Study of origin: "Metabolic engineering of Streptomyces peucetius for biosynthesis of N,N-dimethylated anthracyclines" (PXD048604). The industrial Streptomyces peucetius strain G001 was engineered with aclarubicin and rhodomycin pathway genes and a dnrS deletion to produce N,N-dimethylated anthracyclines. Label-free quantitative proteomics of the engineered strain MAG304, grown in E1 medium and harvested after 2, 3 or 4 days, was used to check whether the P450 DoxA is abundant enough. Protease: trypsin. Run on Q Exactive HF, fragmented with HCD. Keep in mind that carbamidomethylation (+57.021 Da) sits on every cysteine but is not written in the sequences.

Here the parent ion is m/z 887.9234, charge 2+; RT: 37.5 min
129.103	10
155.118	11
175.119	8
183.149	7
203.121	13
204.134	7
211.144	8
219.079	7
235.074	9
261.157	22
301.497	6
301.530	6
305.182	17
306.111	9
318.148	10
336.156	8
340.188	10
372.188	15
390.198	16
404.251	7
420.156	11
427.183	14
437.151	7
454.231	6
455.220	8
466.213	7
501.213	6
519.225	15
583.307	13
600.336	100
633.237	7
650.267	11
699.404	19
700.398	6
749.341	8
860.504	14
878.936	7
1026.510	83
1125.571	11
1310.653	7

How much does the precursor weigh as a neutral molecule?
A neutral mass of 1773.832 Da follows from (m/z − 1.00728) × 2.

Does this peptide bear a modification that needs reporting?
Yes, the peptide has oxidation on M4.

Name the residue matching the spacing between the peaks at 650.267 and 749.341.
The separation is 99.074, consistent with valine (V) at residue mass 99.068.

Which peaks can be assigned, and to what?
- 261.157: y2 +NK
- 390.198: y3 +E
- 600.336: y5 +PI
- 699.404: y6 +V
- 1026.510: y9 +PDD
- 1125.571: y10 +V
- 1310.653: y12 +AN
- 318.148: b3 +VMS
- 650.267: b6 +M(ox)AN
- 749.341: b7 +V
- 129.103: y1-H2O
- 372.188: y3-H2O
- 583.307: y5-NH3
- 633.237: b6-NH3
- 203.121: a2
- 183.149: internal-PI-CO
- 211.144: internal-PI
- 219.079: internal-MS
- 235.074: internal-SM(ox)
- 306.111: internal-SM(ox)A
- 340.188: internal-PIE
- 420.156: internal-SM(ox)AN
- 427.183: internal-VPDD
- 437.151: internal-MSM(ox)A
- 454.231: internal-PIEN

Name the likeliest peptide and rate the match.
VMSM(ox)ANVPDDVPIENK
Match probability: 98%
Alternative assignments: none

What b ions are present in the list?
b3, b6 and b7.

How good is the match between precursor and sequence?
Taking 887.9211 as the calculated m/z, the error equals +2.5 ppm.

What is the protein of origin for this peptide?
Protein translocase subunit SecA (secA, A0ABY6I8V9), residues 613 to 628.

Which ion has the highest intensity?
Peak m/z 600.336 -> y5: the last 5 residues (PIENK), charge 1+.